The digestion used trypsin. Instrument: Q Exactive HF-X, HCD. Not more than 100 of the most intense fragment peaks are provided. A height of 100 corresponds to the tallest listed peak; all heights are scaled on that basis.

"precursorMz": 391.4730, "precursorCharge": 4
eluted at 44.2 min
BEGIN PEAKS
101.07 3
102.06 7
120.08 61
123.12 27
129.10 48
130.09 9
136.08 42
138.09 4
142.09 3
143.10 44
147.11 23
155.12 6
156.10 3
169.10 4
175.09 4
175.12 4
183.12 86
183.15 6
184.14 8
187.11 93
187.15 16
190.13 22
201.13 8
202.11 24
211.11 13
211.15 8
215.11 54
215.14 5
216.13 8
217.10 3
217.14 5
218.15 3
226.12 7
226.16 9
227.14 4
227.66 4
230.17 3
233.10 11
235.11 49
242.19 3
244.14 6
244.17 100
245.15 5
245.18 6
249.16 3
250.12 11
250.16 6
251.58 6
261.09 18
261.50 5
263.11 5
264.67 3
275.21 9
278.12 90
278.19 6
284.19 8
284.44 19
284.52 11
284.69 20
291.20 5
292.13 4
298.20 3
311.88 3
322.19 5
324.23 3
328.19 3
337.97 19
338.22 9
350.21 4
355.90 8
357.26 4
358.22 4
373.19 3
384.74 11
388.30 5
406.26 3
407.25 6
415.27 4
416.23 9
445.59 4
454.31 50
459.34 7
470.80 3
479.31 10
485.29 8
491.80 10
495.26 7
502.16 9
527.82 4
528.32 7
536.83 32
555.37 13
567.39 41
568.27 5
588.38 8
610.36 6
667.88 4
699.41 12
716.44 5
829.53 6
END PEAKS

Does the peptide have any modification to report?
Nope.

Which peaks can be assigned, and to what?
{"120.08": "imm F", "129.10": "y1-H2O+", "536.83": "y9++", "147.11": "y1+", "211.11": "b2-H2O+", "699.41": "y6-NH3+", "479.31": "y8++", "130.09": "y1-NH3+", "275.21": "y2+", "201.13": "a2+", "588.38": "y5+", "459.34": "y4+", "102.06": "a1+", "407.25": "y10+++", "829.53": "y7+", "610.36": "y10++", "388.30": "y3+", "716.44": "y6+", "445.59": "y11+++", "527.82": "y9-H2O++", "415.27": "y7++", "358.22": "y9+++", "350.21": "y6-NH3++", "667.88": "y11++", "406.26": "y7-H2O++", "230.17": "y4++", "101.07": "imm Q", "470.80": "y8-NH3++"}

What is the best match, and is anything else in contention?
1. EVDFDKLQEAIKK 99%

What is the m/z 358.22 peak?
m/z: 358.22 | Ion: y9+++ | Description: the last 9 residues (DKLQEAIKK), charge 3+

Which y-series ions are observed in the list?
y1, y2, y3, y4, y5, y6, y7, y8, y9, y10 and y11.